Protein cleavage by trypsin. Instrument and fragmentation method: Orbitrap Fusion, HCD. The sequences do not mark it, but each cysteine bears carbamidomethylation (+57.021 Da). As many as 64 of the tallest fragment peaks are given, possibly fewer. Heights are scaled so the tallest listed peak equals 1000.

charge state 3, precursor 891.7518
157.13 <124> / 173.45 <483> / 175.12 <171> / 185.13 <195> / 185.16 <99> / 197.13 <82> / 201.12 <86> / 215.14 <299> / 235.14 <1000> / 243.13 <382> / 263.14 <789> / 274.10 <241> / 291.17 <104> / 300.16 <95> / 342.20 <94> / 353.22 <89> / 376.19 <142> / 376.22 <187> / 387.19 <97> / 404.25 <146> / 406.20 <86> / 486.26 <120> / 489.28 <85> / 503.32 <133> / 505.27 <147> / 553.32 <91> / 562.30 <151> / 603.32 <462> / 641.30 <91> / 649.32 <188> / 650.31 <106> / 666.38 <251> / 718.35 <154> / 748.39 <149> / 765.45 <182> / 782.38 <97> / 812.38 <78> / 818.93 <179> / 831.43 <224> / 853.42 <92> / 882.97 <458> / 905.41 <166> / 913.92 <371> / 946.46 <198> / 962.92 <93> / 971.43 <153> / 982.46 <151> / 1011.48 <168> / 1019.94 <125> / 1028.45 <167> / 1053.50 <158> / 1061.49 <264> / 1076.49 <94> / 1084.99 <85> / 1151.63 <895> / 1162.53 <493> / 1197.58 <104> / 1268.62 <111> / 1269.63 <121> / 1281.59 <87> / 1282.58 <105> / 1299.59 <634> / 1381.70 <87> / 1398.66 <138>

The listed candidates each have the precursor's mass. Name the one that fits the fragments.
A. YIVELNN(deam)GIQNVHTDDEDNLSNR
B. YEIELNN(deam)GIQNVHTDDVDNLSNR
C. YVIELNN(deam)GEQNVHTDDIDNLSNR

Option C.

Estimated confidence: high
Labelled peaks:
235.14 a2
263.14 b2
1299.59 y11
1162.53 y10
603.32 y5
243.13 int. IE
913.92 y16 2+
215.14 int. IE-CO
1061.49 y9
831.43 y7
946.46 y8
376.22 b3
175.12 y1
1028.45 y18 2+
905.41 y16-NH3 2+
718.35 y6
971.43 y17 2+
505.27 b4
376.19 y3
1398.66 y12
1019.94 y18-NH3 2+
650.31 y11 2+
1282.58 y11-NH3
1076.49 y19-NH3 2+
342.20 int. VIE
962.92 y17-NH3 2+
641.30 y11-H2O 2+
1281.59 y11-H2O
201.12 int. LS
489.28 y4
1084.99 y19 2+
812.38 y14-NH3 2+